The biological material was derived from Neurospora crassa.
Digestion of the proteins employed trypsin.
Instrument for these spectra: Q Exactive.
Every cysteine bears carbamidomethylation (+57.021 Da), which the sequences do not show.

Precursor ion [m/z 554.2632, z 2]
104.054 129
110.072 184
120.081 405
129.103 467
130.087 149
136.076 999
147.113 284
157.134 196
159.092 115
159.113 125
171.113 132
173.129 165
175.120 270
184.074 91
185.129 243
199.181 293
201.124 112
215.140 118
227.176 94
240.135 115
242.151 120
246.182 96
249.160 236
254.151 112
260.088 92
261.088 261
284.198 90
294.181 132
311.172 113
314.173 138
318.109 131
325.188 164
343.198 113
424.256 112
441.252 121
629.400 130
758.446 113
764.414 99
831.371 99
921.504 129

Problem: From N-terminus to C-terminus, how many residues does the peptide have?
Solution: The peptide is 9 residues long.

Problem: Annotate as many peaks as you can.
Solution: y1 at 147.113; y2 at 294.181; y3 at 441.252; y7 at 831.371; y1-H2O at 129.103; y1-NH3 at 130.087; a2 at 249.160; internal DGS at 260.088; immonium M at 104.054; immonium F at 120.081; immonium Y at 136.076

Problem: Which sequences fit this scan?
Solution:
- IYDGSMFFK (prob. 99%)

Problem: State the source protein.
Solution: Caleosin domain-containing protein (NCU09043, Q7S2T2), residues 235 to 243.

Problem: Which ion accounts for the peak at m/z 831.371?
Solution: m/z 831.371 is y7: the last 7 residues (DGSMFFK), charge 1+.

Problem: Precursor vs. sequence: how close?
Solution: A theoretical m/z of 554.2626 puts the error at +1.1 ppm.